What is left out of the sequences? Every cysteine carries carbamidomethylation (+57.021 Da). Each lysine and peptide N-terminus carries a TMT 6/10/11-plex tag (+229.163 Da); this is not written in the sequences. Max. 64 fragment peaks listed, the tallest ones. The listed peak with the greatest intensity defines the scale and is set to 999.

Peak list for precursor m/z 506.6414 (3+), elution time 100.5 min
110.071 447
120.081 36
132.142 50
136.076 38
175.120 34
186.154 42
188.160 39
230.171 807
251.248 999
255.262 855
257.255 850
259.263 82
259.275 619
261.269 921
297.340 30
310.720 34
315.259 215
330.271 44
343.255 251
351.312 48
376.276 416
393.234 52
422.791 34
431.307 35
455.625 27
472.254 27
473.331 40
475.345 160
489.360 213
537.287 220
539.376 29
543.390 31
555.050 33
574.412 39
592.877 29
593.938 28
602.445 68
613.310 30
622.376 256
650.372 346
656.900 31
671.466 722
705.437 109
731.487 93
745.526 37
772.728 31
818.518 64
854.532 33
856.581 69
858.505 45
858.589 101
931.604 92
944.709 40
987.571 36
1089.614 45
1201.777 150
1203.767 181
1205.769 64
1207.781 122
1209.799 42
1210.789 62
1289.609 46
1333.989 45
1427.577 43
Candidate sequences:
  YSGIHEILK	very high
Mods: only the fixed ones
Formula: C65[13C]8H118N14[15N]2O18
Monoisotopic mass: 1516.9019 Da
Mass error: +0.3 ppm
Share of listed intensity explained: 27%
Observed mass: 1516.902 Da
Order taken from the database: S2-G3
Ion assignments: 376.28 is y1, 489.36 is y2, 602.45 is y3, 731.49 is y4, 393.23 is b1, 537.29 is b3, 650.37 is b4, 622.38 is a4, 110.07 is imm. H, 136.08 is imm. Y, 230.17 is tag ion

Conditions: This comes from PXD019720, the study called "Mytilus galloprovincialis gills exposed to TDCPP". The sample was taken from Mytilus galloprovincialis. Sample conditions: run type: fraction series; material: gills; mixed conditions: control, solvent control (acetone) and TDCPP 10 µg/L at 7 and 28 days; extract: high pH reversed-phase peptide fraction; fraction: fraction 7. Digestion of the proteins employed trypsin. Mass spectrometer: LTQ Orbitrap Elite.